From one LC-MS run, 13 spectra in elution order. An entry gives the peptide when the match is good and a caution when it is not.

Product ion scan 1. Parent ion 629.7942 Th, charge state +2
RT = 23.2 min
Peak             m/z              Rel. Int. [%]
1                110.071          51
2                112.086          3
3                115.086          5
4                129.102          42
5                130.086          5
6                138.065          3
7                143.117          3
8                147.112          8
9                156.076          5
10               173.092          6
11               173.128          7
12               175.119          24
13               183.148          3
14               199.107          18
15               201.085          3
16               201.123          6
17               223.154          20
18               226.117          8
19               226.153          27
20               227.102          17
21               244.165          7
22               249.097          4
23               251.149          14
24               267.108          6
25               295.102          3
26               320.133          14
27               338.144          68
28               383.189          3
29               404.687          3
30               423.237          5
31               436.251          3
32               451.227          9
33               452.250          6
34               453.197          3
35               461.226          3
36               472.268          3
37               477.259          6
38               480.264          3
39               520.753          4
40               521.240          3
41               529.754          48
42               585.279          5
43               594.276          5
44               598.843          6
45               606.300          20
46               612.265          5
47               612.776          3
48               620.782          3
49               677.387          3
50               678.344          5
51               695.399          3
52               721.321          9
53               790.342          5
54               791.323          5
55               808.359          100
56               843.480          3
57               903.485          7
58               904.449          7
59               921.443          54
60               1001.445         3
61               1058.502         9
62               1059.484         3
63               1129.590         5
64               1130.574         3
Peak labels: y1 +R at 175.12, y3 +C[+71.0371]K at 477.26, y4 +E at 606.30, y5 +D at 721.32, y6 +S at 808.36, y6^2+ at 404.69, y7 +I at 921.44, y7^2+ at 461.23, y8 +H at 1058.50, y8^2+ at 529.75, y9^2+ +E at 594.28, b2 +AE at 201.09, b3 +H at 338.14, b4 +I at 451.23, y6-H2O at 790.34, y8-H2O^2+ at 520.75, y8-NH3^2+ at 521.24, b3-H2O at 320.13, a2 at 173.09, a4 at 423.24, internal IS-CO at 173.13, internal IS at 201.12, internal HI-CO at 223.15, internal EH-H2O at 249.10, internal HI at 251.15, internal EH at 267.11, Imm-H at 110.07, Imm-R-NH3 at 112.09
Proposed sequence: AEHISDEC[+71.0371]KR (probable)

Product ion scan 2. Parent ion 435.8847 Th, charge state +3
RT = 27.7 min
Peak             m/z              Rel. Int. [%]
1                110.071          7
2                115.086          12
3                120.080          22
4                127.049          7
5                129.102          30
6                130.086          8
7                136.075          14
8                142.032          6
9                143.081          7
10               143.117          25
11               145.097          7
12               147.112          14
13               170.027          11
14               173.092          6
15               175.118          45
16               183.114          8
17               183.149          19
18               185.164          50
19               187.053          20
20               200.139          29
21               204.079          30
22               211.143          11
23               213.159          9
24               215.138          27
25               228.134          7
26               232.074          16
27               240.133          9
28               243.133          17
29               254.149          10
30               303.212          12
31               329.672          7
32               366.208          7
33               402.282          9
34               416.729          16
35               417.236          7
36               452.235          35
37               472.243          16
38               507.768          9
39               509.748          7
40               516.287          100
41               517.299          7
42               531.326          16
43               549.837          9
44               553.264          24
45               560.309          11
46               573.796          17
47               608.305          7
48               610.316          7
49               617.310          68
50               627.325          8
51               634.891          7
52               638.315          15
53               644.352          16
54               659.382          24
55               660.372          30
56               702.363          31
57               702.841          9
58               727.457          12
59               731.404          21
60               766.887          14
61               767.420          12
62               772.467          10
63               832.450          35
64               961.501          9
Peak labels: y1 +R at 175.12, y2 +K at 303.21, y3 +V at 402.28, y4 +E at 531.33, y5 +E at 660.37, y6 +A at 731.40, y6^2+ at 366.21, y7 +T at 832.45, y7^2+ at 416.73, y8 +E at 961.50, b2 +GC[+71.0371] at 232.07, y8-H2O^2+ at 472.24, a2 at 204.08
Proposed sequence: GC[+71.0371]LETAEEVKR (probable)

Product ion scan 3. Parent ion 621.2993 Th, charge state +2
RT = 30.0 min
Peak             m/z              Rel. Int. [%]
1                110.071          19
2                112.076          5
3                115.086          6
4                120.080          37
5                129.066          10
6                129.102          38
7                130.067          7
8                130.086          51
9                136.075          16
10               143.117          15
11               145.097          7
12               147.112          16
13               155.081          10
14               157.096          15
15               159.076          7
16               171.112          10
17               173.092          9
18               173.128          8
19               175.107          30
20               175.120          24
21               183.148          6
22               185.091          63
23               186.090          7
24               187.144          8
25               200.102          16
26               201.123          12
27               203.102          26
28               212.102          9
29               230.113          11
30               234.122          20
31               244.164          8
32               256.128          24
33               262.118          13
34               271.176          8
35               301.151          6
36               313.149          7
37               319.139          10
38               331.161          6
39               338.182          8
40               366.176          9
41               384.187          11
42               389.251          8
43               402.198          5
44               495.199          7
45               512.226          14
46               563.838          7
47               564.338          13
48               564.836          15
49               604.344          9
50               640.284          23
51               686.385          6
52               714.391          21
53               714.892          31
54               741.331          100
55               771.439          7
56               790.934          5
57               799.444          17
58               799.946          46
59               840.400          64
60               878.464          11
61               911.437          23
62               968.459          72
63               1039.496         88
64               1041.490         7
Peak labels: y1 +R at 175.12, y2 +Y at 338.18, y3 +C[+71.0371] at 512.23, y4 +Q at 640.28, y5 +T at 741.33, y6 +V at 840.40, y7 +A at 911.44, y8 +G at 968.46, y9 +A at 1039.50, b2 +TT at 203.10, b4 +AG at 331.16, b5 +A at 402.20, y3-NH3 at 495.20, b2-H2O at 185.09, b3-H2O at 256.13, b4-H2O at 313.15, b5-H2O at 384.19, a2 at 175.11, internal AG at 129.07, internal AV-CO at 143.12, internal TA-CO at 145.10, internal TA-H2O at 155.08, internal AV at 171.11, internal TA at 173.09, internal VT-CO at 173.13, internal AGA at 200.10, internal VT at 201.12, internal TQ-H2O at 212.10, internal TQ at 230.11, internal TAGA at 301.15, Imm-Y at 136.08
Proposed sequence: TTAGAVTQC[+71.0371]YR (probable)

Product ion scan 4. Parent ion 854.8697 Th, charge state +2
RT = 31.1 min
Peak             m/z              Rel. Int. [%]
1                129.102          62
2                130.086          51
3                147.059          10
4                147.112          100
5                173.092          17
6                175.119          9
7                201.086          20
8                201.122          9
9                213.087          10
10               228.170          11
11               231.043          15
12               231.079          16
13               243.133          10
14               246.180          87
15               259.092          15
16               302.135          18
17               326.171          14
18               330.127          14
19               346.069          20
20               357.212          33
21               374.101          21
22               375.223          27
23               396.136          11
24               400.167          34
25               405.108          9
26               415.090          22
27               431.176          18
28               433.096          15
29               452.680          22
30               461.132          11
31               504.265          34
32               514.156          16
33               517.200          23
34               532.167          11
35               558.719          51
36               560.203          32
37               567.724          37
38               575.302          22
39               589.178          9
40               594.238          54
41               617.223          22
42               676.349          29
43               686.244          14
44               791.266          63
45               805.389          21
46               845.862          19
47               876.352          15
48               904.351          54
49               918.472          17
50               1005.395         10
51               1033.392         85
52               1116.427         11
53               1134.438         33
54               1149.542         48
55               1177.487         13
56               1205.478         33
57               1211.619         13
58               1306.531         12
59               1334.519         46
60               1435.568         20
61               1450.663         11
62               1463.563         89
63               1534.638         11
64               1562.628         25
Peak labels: y1 +K at 147.11, y2 +V at 246.18, y3 +E at 375.22, y4 +E at 504.27, y5 +A at 575.30, y6 +T at 676.35, y7 +E at 805.39, y8 +L at 918.47, y10 +GC[+71.0371] at 1149.54, y13 +DSV at 1450.66, b3 +M[+15.9949]E[-18.0106]D at 374.10, b4 +S at 461.13, b5 +V at 560.20, b6 +G at 617.22, b7 +C[+71.0371] at 791.27, b8 +L at 904.35, b9 +E at 1033.39, b10 +T at 1134.44, b11 +A at 1205.48, b12 +E at 1334.52, b13 +E at 1463.56, b14 +V at 1562.63, y1-H2O at 129.10, y1-NH3 at 130.09, y2-H2O at 228.17, y3-H2O at 357.21, b10-H2O at 1116.43, a2 at 231.08, a8 at 876.35, a9 at 1005.40, a11 at 1177.49, a12 at 1306.53, a13 at 1435.57, a14 at 1534.64, precursor-H2O^2+ at 845.86, internal TA at 173.09, internal AE at 201.09, internal LE at 243.13, internal EE at 259.09, internal DSV at 302.14, internal AEE at 330.13, internal ETAE at 431.18
Proposed sequence: M[+15.9949]E[-18.0106]DSVGC[+71.0371]LETAEEVK (unlikely) / M[+15.9949]ED[-18.0106]SVGC[+71.0371]LETAEEVK (unlikely)
The peaks do not settle the modification site.

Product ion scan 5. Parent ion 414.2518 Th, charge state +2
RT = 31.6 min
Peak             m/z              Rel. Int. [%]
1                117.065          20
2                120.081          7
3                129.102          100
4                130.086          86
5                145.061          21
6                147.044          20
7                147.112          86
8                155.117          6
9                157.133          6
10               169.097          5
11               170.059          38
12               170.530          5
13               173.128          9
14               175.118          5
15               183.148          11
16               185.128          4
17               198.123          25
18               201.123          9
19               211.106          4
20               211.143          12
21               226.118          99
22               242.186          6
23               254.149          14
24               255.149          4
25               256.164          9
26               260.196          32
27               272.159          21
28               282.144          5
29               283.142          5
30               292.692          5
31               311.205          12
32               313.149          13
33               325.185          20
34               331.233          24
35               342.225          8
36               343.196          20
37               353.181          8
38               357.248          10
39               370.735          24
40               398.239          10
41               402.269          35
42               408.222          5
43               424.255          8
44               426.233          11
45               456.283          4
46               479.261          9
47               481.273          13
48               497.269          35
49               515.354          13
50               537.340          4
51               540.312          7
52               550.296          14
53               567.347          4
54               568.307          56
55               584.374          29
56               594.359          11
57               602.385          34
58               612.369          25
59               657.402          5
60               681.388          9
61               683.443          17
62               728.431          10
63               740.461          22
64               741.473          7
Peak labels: y1 +K at 147.11, y2 +L at 260.20, y3 +A at 331.23, y4 +A at 402.27, y5 +L at 515.35, y6 +S[-18.0106] at 584.37, y6^2+ at 292.69, y7 +V at 683.44, y7^2+ at 342.23, y8 +G at 740.46, y8^2+ at 370.74, b2 +SG at 145.06, b4 +VS[-18.0106] at 313.15, b5 +L at 426.23, b6 +A at 497.27, b7 +A at 568.31, b8 +L at 681.39, y1-H2O at 129.10, y1-NH3 at 130.09, y2-H2O at 242.19, y6-NH3 at 567.35, b3-H2O at 226.12, b5-H2O at 408.22, b6-H2O at 479.26, b7-H2O at 550.30, a2 at 117.07, a5 at 398.24, a7 at 540.31, internal LA-CO at 157.13, internal VS[-18.0106] at 169.10, internal LA at 185.13, internal S[-18.0106]LA at 254.15, internal LAA at 256.16, internal S[-18.0106]LAA at 325.19
Proposed sequence: SGVS[-18.0106]LAALK (probable)

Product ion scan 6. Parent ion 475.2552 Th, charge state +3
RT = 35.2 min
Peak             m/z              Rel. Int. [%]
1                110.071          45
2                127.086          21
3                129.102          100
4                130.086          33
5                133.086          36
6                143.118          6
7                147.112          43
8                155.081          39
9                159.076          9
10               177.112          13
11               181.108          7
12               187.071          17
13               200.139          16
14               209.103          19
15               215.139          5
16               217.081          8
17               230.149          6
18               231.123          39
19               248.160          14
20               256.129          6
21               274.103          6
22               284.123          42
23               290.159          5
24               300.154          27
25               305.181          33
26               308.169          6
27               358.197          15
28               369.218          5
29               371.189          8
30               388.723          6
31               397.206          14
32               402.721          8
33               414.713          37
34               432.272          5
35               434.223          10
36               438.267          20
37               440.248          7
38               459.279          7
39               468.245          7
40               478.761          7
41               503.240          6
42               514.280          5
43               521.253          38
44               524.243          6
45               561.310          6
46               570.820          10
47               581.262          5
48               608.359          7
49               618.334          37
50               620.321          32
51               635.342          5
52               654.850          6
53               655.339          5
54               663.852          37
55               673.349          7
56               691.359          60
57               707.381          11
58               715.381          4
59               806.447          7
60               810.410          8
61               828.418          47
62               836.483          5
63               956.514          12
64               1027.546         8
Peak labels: y1 +K at 147.11, y2 +T at 248.16, y3 +G at 305.18, y4 +E at 434.22, y5 +S at 521.25, y6 +V at 620.32, y7 +A at 691.36, y8 +H at 828.42, y8^2+ at 414.71, y9 +K at 956.51, y9^2+ at 478.76, y10 +A at 1027.55, y10^2+ at 514.28, y11^2+ +L at 570.82, y12^2+ +E at 635.34, y13^2+ +G at 663.85, b2 +PG at 155.08, b3 +E at 284.12, b4 +L at 397.21, b5 +A at 468.25, b8^2+ +KHA at 402.72, y1-H2O at 129.10, y1-NH3 at 130.09, y2-H2O at 230.15, y4-NH3^2+ at 209.10, y5-H2O at 503.24, y7-H2O at 673.35, y8-H2O at 810.41, y13-H2O^2+ at 654.85, y13-NH3^2+ at 655.34, b6-NH3^2+ at 290.16, b7-H2O at 715.38, b7-H2O^2+ at 358.20, a2 at 127.09, a3 at 256.13, a5 at 440.25, internal GT at 159.08, internal GE at 187.07, internal AK at 200.14, internal SE at 217.08, internal SEG at 274.10, internal GEL at 300.15, internal HAV at 308.17, internal GELA at 371.19, Imm-H at 110.07
Proposed sequence: PGELAKHAVSEGTK (confident)

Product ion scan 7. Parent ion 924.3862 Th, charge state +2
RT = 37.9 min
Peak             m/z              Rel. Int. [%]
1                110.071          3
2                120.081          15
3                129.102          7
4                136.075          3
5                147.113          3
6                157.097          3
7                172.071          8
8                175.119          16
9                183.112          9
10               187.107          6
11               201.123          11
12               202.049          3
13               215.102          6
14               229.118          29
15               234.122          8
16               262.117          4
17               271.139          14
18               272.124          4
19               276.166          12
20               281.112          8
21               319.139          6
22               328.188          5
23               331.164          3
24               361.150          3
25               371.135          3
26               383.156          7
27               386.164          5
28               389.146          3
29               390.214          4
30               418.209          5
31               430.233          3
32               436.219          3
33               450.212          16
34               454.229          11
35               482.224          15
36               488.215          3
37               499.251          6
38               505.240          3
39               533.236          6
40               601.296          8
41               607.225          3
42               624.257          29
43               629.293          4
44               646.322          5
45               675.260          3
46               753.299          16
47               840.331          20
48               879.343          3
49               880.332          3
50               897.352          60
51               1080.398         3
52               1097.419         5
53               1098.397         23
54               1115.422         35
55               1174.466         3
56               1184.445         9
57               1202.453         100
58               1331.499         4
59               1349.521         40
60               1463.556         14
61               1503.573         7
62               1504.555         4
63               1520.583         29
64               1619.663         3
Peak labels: y1 +R at 175.12, y2 +T at 276.17, y3 +C[+71.0371] at 450.21, y4 +C[+71.0371] at 624.26, y5 +E at 753.30, y6 +S at 840.33, y7 +G at 897.35, y8 +W[+31.9898] at 1115.42, y9 +S at 1202.45, y10 +F at 1349.52, y10^2+ at 675.26, y11 +N at 1463.56, y12 +G at 1520.58, y13 +V at 1619.66, b2 +LD at 229.12, b3 +V at 328.19, b5 +GN at 499.25, b6 +F at 646.32, y4-NH3 at 607.23, y7-H2O at 879.34, y7-NH3 at 880.33, y8-H2O at 1097.42, y8-NH3 at 1098.40, y9-H2O at 1184.45, y10-H2O at 1331.50, b5-NH3 at 482.22, b6-NH3 at 629.29, a2 at 201.12, internal VG-CO at 129.10, internal VG at 157.10, internal GN at 172.07, internal DV-CO at 187.11, internal DV at 215.10, internal NF-CO at 234.12, internal NF at 262.12, internal VGN at 271.14, internal DVG at 272.12, internal GNF at 319.14, internal DVGN at 386.16, internal VGNF at 418.21, Imm-F at 120.08
Proposed sequence: LDVGNFSW[+31.9898]GSEC[+71.0371]C[+71.0371]TR (possible)

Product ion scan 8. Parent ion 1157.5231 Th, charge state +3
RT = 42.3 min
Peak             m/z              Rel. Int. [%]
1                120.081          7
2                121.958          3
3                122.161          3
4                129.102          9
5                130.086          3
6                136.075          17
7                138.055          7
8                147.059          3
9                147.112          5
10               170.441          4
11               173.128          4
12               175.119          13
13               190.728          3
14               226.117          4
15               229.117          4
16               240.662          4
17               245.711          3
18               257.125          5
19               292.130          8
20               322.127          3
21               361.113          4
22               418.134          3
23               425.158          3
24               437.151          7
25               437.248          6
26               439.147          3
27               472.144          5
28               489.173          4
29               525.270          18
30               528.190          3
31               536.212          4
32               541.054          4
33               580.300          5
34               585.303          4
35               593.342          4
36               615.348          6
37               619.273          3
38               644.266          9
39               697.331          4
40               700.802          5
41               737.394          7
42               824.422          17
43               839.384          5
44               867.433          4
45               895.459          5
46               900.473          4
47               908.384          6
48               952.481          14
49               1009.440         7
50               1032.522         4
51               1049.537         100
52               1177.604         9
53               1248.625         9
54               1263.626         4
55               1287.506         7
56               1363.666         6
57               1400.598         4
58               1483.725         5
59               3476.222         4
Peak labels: y1 +R at 175.12, y3 +YV at 437.25, y5 +GV at 593.34, y7 +GS at 737.39, y8 +S at 824.42, y9 +A at 895.46, y10 +G at 952.48, y11 +P at 1049.54, y11^2+ at 525.27, y12 +Q at 1177.60, y13 +A at 1248.63, y14 +D at 1363.67, b2 +FC[+71.0371] at 322.13, b3 +D at 437.15, b4 +V at 536.21, b7 +KDE at 908.38, b8 +T at 1009.44, b10 +YD at 1287.51, b10^2+ at 644.27, b11 +L at 1400.60, b11^2+ at 700.80, y11-NH3 at 1032.52, y12-H2O^2+ at 580.30, internal QP at 226.12, internal DL at 229.12, internal QQ at 257.13, internal YQ at 292.13, internal QC[+71.0371]DA at 489.17, Imm-F at 120.08, Imm-Y at 136.08
Proposed sequence: FC[+71.0371]DVKDETYDLLYQQC[+71.0371]DAQPGASGSGVYVR via the M+1 peak (probable)

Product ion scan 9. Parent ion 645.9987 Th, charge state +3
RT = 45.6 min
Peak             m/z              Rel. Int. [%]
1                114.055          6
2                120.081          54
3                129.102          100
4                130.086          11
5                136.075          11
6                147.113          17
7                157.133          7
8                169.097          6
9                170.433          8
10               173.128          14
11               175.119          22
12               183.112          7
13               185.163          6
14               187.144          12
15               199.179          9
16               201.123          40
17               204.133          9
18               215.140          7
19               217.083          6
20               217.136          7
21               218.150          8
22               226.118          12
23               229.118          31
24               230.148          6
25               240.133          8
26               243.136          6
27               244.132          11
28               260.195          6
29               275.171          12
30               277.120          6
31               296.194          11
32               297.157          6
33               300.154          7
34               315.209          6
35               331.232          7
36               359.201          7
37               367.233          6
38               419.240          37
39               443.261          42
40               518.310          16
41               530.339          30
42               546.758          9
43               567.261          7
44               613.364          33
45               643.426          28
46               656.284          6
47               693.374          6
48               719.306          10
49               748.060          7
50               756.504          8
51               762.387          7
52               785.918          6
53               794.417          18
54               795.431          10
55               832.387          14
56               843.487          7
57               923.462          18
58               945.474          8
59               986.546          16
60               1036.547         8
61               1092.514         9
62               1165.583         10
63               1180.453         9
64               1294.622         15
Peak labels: y1 +K at 147.11, y2 +G at 204.13, y3 +A at 275.17, y5 +PA at 443.26, y7 +GL at 613.36, y9 +MV at 843.49, b6 at 719.31, b7 +I at 832.39, b8 +L at 945.47, b9 +M[+15.9949] at 1092.51, b9^2+ at 546.76, y1-H2O at 129.10, y1-NH3 at 130.09
Proposed sequence: SKAEC[+71.0371]EILM[+15.9949]MVGLPAAGK via the M+1 peak (probable)
Likely interfering peptide: VEALTKEELEFEVPFR, charge 3, m/z 646.01; its peaks: y1 at 175.12, b2 at 229.12, b3 at 300.15, y3 at 419.24, y4 at 518.31, y6 at 794.42, y7 at 923.46, y8 at 1036.55, y9 at 1165.58

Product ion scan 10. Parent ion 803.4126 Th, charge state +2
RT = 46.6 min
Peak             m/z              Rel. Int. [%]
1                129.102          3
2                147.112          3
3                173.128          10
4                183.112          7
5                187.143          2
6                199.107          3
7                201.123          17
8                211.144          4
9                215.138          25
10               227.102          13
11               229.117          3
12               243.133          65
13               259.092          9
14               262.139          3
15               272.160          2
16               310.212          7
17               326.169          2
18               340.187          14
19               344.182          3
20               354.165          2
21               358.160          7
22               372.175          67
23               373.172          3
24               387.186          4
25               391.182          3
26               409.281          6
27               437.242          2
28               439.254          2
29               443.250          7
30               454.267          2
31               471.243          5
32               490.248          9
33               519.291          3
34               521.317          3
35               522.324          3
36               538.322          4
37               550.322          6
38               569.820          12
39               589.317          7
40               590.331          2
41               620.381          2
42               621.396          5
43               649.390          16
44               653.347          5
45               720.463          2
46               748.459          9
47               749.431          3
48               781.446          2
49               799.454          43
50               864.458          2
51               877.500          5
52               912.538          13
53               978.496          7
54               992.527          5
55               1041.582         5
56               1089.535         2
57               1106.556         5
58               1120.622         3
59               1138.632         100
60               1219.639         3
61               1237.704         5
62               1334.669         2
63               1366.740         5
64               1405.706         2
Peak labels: y1 +K at 147.11, y4 +AFR at 521.32, y5 +V at 620.38, y6 +E at 749.43, y7 +D at 864.46, y8 +N at 978.50, y9 +Q at 1106.56, y10 +L at 1219.64, y11 +D at 1334.67, y12 +A at 1405.71, b2 +SL at 201.12, b3 +A at 272.16, b4 +D at 387.19, y1-H2O at 129.10, y9-NH3 at 1089.54, b2-H2O at 183.11, a2 at 173.13
Proposed sequence: SLADLQNDEVAFRK (probable)

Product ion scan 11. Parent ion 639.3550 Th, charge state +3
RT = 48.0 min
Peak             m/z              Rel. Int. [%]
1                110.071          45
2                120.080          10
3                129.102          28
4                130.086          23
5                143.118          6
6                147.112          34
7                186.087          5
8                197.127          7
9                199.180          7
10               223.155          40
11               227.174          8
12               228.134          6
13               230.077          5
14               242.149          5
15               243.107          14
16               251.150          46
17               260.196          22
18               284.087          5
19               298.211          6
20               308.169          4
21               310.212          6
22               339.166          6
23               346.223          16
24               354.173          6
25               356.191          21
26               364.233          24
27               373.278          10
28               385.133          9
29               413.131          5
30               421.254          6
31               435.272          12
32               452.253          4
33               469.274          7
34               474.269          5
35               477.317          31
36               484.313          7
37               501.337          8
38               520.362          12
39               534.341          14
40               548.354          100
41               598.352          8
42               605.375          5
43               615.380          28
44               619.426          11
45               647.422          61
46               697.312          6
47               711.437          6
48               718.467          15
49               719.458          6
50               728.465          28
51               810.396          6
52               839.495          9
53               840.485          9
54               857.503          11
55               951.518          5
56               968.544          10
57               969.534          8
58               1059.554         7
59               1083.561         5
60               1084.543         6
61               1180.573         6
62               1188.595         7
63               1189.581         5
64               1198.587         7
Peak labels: no assignments
Proposed sequence: no peptide assigned

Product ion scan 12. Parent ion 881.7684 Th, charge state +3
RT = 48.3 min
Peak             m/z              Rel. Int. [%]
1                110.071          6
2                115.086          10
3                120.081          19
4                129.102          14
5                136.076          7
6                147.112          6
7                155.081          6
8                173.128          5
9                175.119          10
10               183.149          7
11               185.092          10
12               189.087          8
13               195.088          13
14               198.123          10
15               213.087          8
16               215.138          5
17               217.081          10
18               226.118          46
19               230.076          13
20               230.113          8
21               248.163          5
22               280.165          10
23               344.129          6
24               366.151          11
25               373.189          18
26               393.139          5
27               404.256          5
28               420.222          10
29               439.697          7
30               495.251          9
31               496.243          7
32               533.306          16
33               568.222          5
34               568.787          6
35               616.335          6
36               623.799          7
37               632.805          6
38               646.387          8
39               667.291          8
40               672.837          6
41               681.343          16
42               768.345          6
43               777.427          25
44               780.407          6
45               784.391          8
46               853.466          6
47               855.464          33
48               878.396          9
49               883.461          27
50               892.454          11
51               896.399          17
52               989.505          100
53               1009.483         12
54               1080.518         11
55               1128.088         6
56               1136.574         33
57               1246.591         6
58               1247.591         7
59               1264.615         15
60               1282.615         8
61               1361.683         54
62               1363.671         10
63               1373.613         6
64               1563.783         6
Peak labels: y1 +R at 175.12, y4 +SAS at 420.22, y5 +L at 533.31, y6 +I at 646.39, y7 +M at 777.43, y8 +D at 892.45, y9 +P at 989.51, y10 +F at 1136.57, y10^2+ at 568.79, y12 +PQ at 1361.68, y12^2+ at 681.34, y14 +TT at 1563.78, b2 +GH at 195.09, b4 +NG at 366.15, b5 +W[+15.9949] at 568.22, b6 +V at 667.29, b7 +T at 768.35, b8 +Q at 896.40, b9 +I at 1009.48, b10 +A at 1080.52, b12 +TT at 1282.62, y12-NH3^2+ at 672.84, b8-H2O at 878.40, b8-H2O^2+ at 439.70, b9-H2O^2+ at 496.24, b12-H2O^2+ at 632.81, internal PD-CO at 185.09, internal PQ-CO at 198.12, internal PD at 213.09, internal PQ at 226.12, internal TQ at 230.11, internal PDM at 344.13, internal PQF at 373.19, Imm-H at 110.07, Imm-F at 120.08
Proposed sequence: GHNGW[+15.9949]VTQIATTPQFPDMILSASR (probable)

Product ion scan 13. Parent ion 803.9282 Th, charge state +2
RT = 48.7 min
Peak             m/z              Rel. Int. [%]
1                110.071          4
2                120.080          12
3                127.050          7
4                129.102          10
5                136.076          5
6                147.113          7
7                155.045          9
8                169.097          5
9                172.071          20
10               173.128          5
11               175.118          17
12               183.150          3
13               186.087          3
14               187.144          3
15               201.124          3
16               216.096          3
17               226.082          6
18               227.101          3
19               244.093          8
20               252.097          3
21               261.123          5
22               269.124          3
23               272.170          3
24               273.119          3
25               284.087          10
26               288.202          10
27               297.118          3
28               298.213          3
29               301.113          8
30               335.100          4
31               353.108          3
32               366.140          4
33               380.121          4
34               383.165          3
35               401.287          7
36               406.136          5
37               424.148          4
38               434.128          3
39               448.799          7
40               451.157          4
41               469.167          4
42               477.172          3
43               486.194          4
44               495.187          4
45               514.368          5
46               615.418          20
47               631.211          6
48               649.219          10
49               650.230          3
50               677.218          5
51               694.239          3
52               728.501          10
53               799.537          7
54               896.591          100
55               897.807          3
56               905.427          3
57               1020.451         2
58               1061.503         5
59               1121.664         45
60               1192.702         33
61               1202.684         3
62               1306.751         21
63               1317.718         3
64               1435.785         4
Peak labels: y1 +R at 175.12, y2 +I at 288.20, y3 +L at 401.29, y4 +L at 514.37, y5 +T at 615.42, y6 +I at 728.50, y7 +A at 799.54, y8 +P at 896.59, y8^2+ at 448.80, y11 +N[-17.0265]GA at 1121.66, y12 +A at 1192.70, y13 +N at 1306.75, y14 +E at 1435.79, b2 +GN at 172.07, b3 +E at 301.11, b5 +NA at 486.19, b2-NH3 at 155.05, b3-NH3 at 284.09, b5-NH3 at 469.17, b8-NH3 at 694.24, a3 at 273.12, internal AP at 169.10, internal NA at 186.09, internal NE-CO at 216.10, internal AN[-17.0265]G at 226.08, internal NE at 244.09, internal AN[-17.0265]GA at 297.12
Proposed sequence: GNENAN[-17.0265]GAPAITLLIR (likely)

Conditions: Organism(s): Homo sapiens. RIPA lysis, anti-FLAG M2 bead immunoprecipitation, FASP trypsin digestion; nanoLC (C18, 60 min gradient) on Orbitrap Exploris 480 with FAIMS (-40/-60 V), DDA HCD, label-free. Sample conditions: strain: A549; material: cell lysate immunoprecipitate; genotype: FGFR3 overexpression; extract: anti-FLAG immunoprecipitation. The digestion used trypsin. Acquisition: HCD on Orbitrap Exploris 480.